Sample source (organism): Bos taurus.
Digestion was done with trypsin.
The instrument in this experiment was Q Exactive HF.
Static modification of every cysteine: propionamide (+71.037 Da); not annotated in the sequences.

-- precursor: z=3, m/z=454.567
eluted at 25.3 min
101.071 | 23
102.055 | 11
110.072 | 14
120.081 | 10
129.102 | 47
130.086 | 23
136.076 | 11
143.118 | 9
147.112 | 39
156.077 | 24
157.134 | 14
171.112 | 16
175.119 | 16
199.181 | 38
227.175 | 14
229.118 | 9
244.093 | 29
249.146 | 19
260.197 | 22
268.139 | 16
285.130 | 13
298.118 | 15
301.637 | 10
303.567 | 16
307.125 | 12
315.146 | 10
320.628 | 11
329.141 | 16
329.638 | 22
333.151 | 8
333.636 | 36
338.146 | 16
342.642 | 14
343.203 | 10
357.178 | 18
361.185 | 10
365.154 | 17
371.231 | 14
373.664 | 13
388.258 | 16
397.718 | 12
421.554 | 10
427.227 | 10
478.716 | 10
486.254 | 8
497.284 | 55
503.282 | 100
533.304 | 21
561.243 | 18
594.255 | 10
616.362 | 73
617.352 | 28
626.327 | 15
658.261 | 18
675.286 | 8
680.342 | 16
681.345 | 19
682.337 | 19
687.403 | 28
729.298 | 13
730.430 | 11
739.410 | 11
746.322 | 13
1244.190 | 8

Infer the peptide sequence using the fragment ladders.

The neutral mass is 1360.679 Da for the 3+ precursor at m/z 454.567.

y ladder from the C-terminus, baseline water + proton = 19.018:
y1 147.112: +128.094 = K
y2 260.197: +113.085 = L/I
y3 388.258: +128.061 = Q
y4 503.282: +115.024 = D
y5 616.362: +113.080 = L/I
y6 687.403: +71.041 = A
Whole peptide (MH+) minus the last y ion: 674.28 = a stretch that the mass alone does not identify

Starting from a proton (1.007), the b series reads from the N-terminus:
b? 561.243: +560.236 = a stretch that the mass alone does not identify
b? 675.286: +114.043 = N
b? 746.322: +71.036 = A

Result: <gap 560.236>NALDQLK, incomplete where a mass is shown. Leu and Ile weigh the same, so both are written L.

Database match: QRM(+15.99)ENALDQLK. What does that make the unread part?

560.236 = QRM(+15.99)E (calculated 560.238)
Calculated mass 1360.677 Da; observed 1360.679 Da.

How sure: secure
Annotated peaks: y1 at 147.112, y2 at 260.197, y3 at 388.258, y4 at 503.282, y5 at 616.362, y6 at 687.403, b4 at 561.243, b5 at 675.286, b5²⁺ at 338.146, b6 at 746.322, b6²⁺ at 373.664, y1-H2O at 129.102, y1-NH3 at 130.086, y3-NH3 at 371.231, y4-NH3 at 486.254, b2-NH3 at 268.139, b5-NH3 at 658.261, b5-H2O²⁺ at 329.141, b6-NH3 at 729.298, b6-NH3²⁺ at 365.154, b8-H2O²⁺ at 478.716, a1 at 101.071, parent²⁺ at 681.345, int(LD) at 229.118, int(EN) at 244.093, int(LDQ) at 357.178, imm. E at 102.055